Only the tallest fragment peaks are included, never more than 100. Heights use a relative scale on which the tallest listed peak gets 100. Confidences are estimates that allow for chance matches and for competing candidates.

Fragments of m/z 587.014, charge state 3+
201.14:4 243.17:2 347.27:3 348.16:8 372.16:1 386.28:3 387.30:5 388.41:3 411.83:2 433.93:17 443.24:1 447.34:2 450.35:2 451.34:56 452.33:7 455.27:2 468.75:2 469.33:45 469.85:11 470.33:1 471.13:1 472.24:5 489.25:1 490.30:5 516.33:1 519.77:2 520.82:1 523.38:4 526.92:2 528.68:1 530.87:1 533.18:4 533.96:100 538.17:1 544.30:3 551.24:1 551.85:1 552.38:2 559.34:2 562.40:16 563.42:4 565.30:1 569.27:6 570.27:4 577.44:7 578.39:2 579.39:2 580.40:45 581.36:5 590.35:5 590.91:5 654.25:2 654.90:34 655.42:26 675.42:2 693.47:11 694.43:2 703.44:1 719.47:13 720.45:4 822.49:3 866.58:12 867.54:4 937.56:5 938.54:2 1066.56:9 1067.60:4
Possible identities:
#1 (+304.21)-FAPVFAELEK(+304.21) - 99%
Modified residues: a TMTpro tag on the N-terminus and a TMTpro tag on K10; Elemental formula: C72[13C]14H133N13[15N]4O21; Calculated monoisotopic mass: 1758.0213 Da; Bonds covered: 8 of 9; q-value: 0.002; Source protein: Xylose isomerase-like TIM barrel domain-containing protein (KY5_6940, A0A291QK58); Residues: 82-91; Protein's organism: Streptomyces formicae; Neutral mass: 1758.020 Da; Specificity: one end was not made by the enzyme
Peaks accounted for:
451.34,y1
580.40,y2
693.47,y3
347.27,y3++
822.49,y4
452.33,b1
523.38,b2
719.47,b4
866.58,b5
433.93,b5++
937.56,b6
469.33,b6++
1066.56,b7
533.96,b7++
590.35,b8++
562.40,y2-H2O
675.42,y3-H2O
694.43,y3 isotope
720.45,b4 isotope
867.54,b5 isotope
938.54,b6 isotope
1067.60,b7 isotope

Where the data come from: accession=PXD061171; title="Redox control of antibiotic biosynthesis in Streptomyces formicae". Derived from Streptomyces formicae. Sample details: material: whole-cell biomass; medium: SFM agar; time: 5 days growth. The peptides result from digestion with trypsin. The peptide ions were fragmented by CID; the mass spectrometer was Orbitrap Eclipse. MS2 resolution: low (0.5 m/z tolerance).